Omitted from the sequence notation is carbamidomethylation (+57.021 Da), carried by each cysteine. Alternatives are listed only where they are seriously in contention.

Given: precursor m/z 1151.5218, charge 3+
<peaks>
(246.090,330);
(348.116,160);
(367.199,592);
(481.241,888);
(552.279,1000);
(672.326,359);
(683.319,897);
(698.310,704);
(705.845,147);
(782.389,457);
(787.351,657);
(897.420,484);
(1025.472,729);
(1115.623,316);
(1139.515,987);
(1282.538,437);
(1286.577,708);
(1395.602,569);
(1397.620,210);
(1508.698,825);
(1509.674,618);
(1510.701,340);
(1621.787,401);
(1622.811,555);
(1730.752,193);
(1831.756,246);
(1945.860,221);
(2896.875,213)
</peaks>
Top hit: GRMNNVDSYMNLILTDAEEFNGADVMANYGK
Conf.: 99%
Monoisotopic mass: 3451.5483 Da
Bonds covered: 16 of 30
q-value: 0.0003
Protein match: Putative snRNP Sm-like protein (NVIE_004300, A0A060HGZ8)
Taxon: Nitrososphaera viennensis
Measured neutral mass: 3451.544 Da
Annotation:
367.199	y3
481.241	y4
552.279	y5
683.319	y6
782.389	y7
897.420	y8
1025.472	y10
1139.515	y11
1286.577	y12
1730.752	y16
672.326	b6
787.351	b7
1282.538	b11
1395.602	b12
698.310	b12(2+)
1508.698	b13
1621.787	b14
1397.620	y13-H2O
246.090	int. MN

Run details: Species: Nitrososphaera viennensis EN76. Sample details: strain: EN76; material: cells; treatment: copper limitation (TETA chelator); time: 13 days; extract: TRIzol protein extract. The peptides result from digestion with trypsin. Measured on Q Exactive Plus. Fragments with a clear isotope pattern were recalculated as singly charged ions.